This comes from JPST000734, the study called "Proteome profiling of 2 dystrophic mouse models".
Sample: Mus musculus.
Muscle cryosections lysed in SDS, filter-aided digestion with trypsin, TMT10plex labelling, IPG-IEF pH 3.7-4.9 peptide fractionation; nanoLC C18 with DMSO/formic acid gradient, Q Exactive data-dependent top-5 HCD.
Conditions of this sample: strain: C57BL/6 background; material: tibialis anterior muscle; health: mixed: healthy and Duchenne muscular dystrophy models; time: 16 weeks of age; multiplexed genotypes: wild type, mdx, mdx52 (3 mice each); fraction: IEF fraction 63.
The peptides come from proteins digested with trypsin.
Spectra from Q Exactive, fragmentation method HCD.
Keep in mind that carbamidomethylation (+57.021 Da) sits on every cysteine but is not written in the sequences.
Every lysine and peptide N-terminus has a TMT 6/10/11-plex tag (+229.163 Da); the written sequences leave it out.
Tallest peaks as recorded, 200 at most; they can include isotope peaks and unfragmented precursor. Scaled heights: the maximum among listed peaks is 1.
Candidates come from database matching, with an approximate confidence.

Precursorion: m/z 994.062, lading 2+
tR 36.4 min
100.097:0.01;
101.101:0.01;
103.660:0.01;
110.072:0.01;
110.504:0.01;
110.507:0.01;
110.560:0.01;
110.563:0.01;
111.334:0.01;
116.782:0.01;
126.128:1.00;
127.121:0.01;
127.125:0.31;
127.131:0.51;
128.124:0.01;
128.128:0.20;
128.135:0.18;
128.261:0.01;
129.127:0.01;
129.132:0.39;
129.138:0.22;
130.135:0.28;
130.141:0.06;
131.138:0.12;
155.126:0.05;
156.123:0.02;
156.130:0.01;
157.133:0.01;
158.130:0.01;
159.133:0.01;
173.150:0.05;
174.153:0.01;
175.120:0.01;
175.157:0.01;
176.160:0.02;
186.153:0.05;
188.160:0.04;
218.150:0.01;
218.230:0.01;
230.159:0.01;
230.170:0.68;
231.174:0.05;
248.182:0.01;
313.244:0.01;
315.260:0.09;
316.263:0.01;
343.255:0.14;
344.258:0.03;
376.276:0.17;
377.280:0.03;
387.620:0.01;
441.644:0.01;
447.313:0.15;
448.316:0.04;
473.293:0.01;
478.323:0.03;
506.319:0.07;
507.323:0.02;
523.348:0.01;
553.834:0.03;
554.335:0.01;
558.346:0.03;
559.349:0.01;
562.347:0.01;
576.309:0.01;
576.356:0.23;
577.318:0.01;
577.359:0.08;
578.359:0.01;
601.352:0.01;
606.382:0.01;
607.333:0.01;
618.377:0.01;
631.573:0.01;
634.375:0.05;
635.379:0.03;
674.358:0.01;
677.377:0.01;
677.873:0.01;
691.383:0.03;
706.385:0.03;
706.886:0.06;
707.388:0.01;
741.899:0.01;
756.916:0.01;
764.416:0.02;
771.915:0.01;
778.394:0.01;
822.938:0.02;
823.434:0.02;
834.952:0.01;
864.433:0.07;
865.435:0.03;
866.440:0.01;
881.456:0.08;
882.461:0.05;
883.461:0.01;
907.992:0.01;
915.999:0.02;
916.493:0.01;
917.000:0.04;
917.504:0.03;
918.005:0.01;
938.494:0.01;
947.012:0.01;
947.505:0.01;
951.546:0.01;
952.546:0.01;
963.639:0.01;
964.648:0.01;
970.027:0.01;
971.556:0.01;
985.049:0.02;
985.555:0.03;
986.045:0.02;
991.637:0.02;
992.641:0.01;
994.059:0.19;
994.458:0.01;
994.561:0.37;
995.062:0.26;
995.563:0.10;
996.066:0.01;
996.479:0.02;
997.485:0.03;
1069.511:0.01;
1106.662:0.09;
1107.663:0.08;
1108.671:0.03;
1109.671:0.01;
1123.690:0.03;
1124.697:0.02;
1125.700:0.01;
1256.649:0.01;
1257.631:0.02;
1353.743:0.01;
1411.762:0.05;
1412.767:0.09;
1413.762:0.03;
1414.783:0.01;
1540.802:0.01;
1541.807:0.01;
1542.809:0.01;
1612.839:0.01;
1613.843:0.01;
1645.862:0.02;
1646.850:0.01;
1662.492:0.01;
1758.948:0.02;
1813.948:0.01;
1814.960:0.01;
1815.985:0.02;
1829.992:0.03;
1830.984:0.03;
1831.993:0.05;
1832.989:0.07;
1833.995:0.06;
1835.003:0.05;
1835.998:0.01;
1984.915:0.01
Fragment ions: 376.276 -> y1 +K | 447.313 -> y2 +A | 576.356 -> y3 +E | 691.383 -> y4 +D | 881.456 -> y5 +W(kyn) | 996.479 -> y6 +D | 1353.743 -> y7 +K | 677.377 -> y7^2 | 822.938 -> y9^2 +YQ | 343.255 -> b1 +L | 506.319 -> b2 +Y | 634.375 -> b3 +Q | 991.637 -> b4 +K | 1106.662 -> b5 +D | 553.834 -> b5^2 | 1411.762 -> b7 +W(kyn)D | 706.385 -> b7^2 | 1540.802 -> b8 +E | 558.346 -> y3-18 | 674.358 -> y4-17 | 864.433 -> y5-17 | 315.260 -> a1 | 478.323 -> a2 | 606.382 -> a3 | 963.639 -> a4 | 985.049 -> precursor-18^2 | 985.555 -> precursor-17^2 | 994.059 -> precursor^2 | 473.293 -> int. KD | 601.352 -> int. QKD | 764.416 -> int. YQKD | 778.394 -> int. KDW(kyn)D | 230.170 -> whole tag | 126.128 -> tag reporter | 127.121 -> tag reporter | 127.125 -> tag reporter | 127.131 -> tag reporter | 128.124 -> tag reporter | 128.128 -> tag reporter | 128.135 -> tag reporter | 129.127 -> tag reporter | 129.132 -> tag reporter | 129.138 -> tag reporter | 130.135 -> tag reporter | 130.141 -> tag reporter | 131.138 -> tag reporter | 231.174 -> whole tag iso1 | 316.263 -> a1 iso1 | 344.258 -> b1 iso1 | 377.280 -> y1 iso1 | 448.316 -> y2 iso1 | 507.323 -> b2 iso1 | 554.335 -> b5^2 iso1 | 559.349 -> y3-18 iso1 | 577.359 -> y3 iso1 | 578.359 -> y3 iso2 | 635.379 -> b3 iso1 | 677.873 -> y7^2 iso1 | 823.434 -> y9^2 iso1 | 865.435 -> y5-17 iso1 | 866.440 -> y5-17 iso2 | 882.461 -> y5 iso1 | 883.461 -> y5 iso2 | 964.648 -> a4 iso1 | 992.641 -> b4 iso1 | 994.561 -> precursor^2 iso1 | 995.062 -> precursor^2 iso2 | 995.563 -> precursor^2 iso3 | 1107.663 -> b5 iso1 | 1108.671 -> b5 iso2 | 1109.671 -> b5 iso3 | 1541.807 -> b8 iso1 | 1542.809 -> b8 iso2
Matches:
#1 LYQKDW(kyn)DEAK (prob. 90%)
Mods: oxidation to kynurenine on W6 | Calculated mass: 1986.1031 Da | Bond coverage: 9 of 9 | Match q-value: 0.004 | From protein: Nebulin (Neb, A0A571BF58) | Organism: Mus musculus | Measured neutral mass: 1986.109 Da | Residues whose order the peaks leave open: none